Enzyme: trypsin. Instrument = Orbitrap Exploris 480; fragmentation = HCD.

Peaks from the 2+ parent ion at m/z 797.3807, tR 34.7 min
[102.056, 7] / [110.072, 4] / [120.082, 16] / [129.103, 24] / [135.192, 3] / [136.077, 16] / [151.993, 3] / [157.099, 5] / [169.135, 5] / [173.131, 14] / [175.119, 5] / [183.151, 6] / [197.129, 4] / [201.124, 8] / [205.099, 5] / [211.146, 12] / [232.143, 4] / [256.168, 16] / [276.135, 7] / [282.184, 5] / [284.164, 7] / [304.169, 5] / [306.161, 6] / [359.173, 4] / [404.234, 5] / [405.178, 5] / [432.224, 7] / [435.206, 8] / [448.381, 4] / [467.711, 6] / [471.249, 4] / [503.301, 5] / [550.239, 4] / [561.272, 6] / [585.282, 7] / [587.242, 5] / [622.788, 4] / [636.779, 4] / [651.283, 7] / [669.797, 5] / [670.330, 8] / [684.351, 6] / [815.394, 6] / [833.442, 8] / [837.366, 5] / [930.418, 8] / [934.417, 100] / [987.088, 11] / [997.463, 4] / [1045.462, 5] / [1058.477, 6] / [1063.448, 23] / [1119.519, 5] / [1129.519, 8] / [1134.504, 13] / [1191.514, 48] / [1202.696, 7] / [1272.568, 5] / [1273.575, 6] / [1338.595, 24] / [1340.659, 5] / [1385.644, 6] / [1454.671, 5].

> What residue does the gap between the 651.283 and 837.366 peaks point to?
The spacing comes out at 186.083. That corresponds to tryptophan (W), residue mass 186.079.

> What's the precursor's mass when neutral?
1592.747 Da; that is (m/z − 1.00728) times 2.

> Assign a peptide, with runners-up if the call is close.
1) VGVFGAEPWTDEMR (99%)

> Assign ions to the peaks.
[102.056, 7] [immonium E] / [110.072, 4] [?] / [120.082, 16] [immonium F] / [129.103, 24] [a2+] / [135.192, 3] [?] / [136.077, 16] [?] / [151.993, 3] [?] / [157.099, 5] [b2+] / [169.135, 5] [?] / [173.131, 14] [?] / [175.119, 5] [y1+] / [183.151, 6] [?] / [197.129, 4] [?] / [201.124, 8] [?] / [205.099, 5] [internal-FG] / [211.146, 12] [?] / [232.143, 4] [?] / [256.168, 16] [b3+] / [276.135, 7] [internal-FGA] / [282.184, 5] [?] / [284.164, 7] [?] / [304.169, 5] [internal-GVF] / [306.161, 6] [y2+] / [359.173, 4] [?] / [404.234, 5] [?] / [405.178, 5] [internal-FGAE] / [432.224, 7] [?] / [435.206, 8] [y3+] / [448.381, 4] [?] / [467.711, 6] [y7++] / [471.249, 4] [?] / [503.301, 5] [?] / [550.239, 4] [y4+] / [561.272, 6] [?] / [585.282, 7] [?] / [587.242, 5] [?] / [622.788, 4] [?] / [636.779, 4] [?] / [651.283, 7] [y5+] / [669.797, 5] [y11++] / [670.330, 8] [?] / [684.351, 6] [?] / [815.394, 6] [?] / [833.442, 8] [?] / [837.366, 5] [y6+] / [930.418, 8] [?] / [934.417, 100] [y7+] / [987.088, 11] [?] / [997.463, 4] [?] / [1045.462, 5] [y8-H2O+] / [1058.477, 6] [?] / [1063.448, 23] [y8+] / [1119.519, 5] [?] / [1129.519, 8] [?] / [1134.504, 13] [y9+] / [1191.514, 48] [y10+] / [1202.696, 7] [?] / [1272.568, 5] [?] / [1273.575, 6] [?] / [1338.595, 24] [y11+] / [1340.659, 5] [?] / [1385.644, 6] [?] / [1454.671, 5] [?].

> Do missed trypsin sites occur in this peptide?
Missed cleavages: none.

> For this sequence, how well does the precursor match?
Referenced to the computed m/z of 797.3719, the error is +11.0 ppm.

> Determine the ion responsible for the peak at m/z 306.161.
Ion y2+ is the peak at m/z 306.161: the last 2 residues (MR), charge 1+.